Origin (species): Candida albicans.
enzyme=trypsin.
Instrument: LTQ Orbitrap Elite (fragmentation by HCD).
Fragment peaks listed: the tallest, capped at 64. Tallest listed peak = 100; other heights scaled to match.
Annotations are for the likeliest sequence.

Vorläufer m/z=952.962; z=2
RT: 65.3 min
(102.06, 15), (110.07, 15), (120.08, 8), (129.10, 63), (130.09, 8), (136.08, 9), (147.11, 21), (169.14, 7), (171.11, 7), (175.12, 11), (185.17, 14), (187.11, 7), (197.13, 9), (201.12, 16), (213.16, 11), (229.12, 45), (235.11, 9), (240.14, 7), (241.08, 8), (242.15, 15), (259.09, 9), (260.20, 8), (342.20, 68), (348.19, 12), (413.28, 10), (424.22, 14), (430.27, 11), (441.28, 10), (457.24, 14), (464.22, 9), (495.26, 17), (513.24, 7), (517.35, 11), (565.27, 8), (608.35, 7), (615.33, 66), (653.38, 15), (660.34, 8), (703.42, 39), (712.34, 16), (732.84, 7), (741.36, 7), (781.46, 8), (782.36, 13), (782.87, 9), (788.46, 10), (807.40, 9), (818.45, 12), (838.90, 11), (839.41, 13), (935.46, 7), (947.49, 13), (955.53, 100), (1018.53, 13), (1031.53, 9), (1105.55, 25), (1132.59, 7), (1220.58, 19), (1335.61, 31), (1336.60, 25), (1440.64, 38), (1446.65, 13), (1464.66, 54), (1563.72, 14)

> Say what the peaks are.
147.11 y1+, 517.35 y4+, 703.42 y6+, 818.45 y7+, 947.49 y8+, 1018.53 y9+, 1105.55 y10+, 1220.58 y11+, 1335.61 y12+, 1464.66 y13+, 732.84 y13++, 1563.72 y14+, 782.36 y14++, 838.90 y15++, 229.12 b2+, 342.20 b3+, 441.28 b4+, 129.10 y1-H2O+, 130.09 y1-NH3+, 1446.65 y13-H2O+, 201.12 a2+, 413.28 a4+, 102.06 imm(E), 839.41 y15++ iso1

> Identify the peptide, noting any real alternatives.
LDLVEDDSAEDGETLRK
Est. probability: 98%